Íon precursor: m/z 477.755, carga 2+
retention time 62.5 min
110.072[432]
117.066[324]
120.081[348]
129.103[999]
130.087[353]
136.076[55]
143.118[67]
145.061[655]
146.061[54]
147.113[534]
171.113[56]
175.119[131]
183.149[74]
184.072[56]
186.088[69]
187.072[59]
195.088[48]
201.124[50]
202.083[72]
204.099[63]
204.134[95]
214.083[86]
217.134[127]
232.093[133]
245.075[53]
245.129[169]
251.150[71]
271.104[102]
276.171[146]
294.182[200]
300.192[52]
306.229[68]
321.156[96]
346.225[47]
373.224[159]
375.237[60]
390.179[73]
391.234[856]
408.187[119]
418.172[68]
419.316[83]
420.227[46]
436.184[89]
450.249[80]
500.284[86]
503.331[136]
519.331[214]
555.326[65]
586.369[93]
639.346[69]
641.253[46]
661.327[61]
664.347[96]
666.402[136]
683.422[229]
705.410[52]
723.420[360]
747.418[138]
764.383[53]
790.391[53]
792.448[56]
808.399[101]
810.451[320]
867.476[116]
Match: SGSGFKPFK
Confidence in the match: 0.99
PTMs: none; Calculated monoisotopic mass: 953.4971 Da; Matched intensity: 71%; Protein: SAFB-like transcription modulator (SLTM, Q9NWH9); Residues: 1019-1027; Measured neutral mass: 953.495 Da; Stretches of unproven order: none
Assigned peaks: 117.066 (a2+) | 120.081 (imm(F)) | 129.103 (y1-H2O+) | 130.087 (y1-NH3+) | 145.061 (b2+) | 147.113 (y1+) | 184.072 (internal-GSG-H2O) | 202.083 (internal-GSG) | 204.099 (a3+) | 214.083 (b3-H2O+) | 217.134 (internal-PF-CO) | 232.093 (b3+) | 245.129 (internal-PF) | 271.104 (b4-H2O+) | 276.171 (y2-H2O+) | 294.182 (y2+) | 373.224 (y3-H2O+) | 391.234 (y3+) | 408.187 (a5+) | 418.172 (b5-H2O+) | 420.227 (internal-SGFK) | 436.184 (b5+) | 519.331 (y4+) | 661.327 (b7+) | 666.402 (y5+) | 723.420 (y6+) | 790.391 (b8-H2O+) | 792.448 (y7-H2O+) | 808.399 (b8+) | 810.451 (y7+) | 867.476 (y8+)

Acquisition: The sample derives from Homo sapiens. Sample conditions: strain: HEK293T; material: cells; method: Q Exactive, data-dependent MS/MS. The fragments were produced by HCD.